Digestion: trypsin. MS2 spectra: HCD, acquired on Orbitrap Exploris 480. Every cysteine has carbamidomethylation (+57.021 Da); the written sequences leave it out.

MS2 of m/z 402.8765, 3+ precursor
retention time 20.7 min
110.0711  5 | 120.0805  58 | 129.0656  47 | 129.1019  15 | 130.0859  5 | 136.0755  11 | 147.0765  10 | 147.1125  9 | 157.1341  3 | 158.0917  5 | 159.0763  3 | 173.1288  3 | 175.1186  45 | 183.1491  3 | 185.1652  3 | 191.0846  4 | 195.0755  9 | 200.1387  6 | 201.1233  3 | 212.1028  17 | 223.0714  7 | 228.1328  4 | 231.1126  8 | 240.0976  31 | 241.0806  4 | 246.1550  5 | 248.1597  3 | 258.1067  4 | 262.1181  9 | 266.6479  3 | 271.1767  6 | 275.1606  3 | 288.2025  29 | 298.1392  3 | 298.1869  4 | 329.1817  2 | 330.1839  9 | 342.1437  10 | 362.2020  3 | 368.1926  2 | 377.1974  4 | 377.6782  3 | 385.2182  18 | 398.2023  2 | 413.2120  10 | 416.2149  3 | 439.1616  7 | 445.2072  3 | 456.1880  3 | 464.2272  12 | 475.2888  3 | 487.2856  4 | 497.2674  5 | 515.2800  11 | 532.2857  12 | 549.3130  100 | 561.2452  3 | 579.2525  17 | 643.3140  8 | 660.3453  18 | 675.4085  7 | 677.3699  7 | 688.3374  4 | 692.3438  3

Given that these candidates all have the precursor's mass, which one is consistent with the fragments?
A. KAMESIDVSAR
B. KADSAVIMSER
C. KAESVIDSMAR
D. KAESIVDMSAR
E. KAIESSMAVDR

C
Matching the b and y ions to the spectrum gives 4 for A, 2 for B, 10 for C, 7 for D and 2 for E.

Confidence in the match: very high, 99%
Fragment ions: 175.12 (y1); 246.16 (y2); 377.20 (y3); 464.23 (y4); 579.25 (y5); 692.34 (y6); 200.14 (b2); 329.18 (b3); 416.21 (b4); 515.28 (b5); 158.09 (y1-NH3); 561.25 (y5-H2O); 398.20 (b4-H2O); 497.27 (b5-H2O); 487.29 (a5)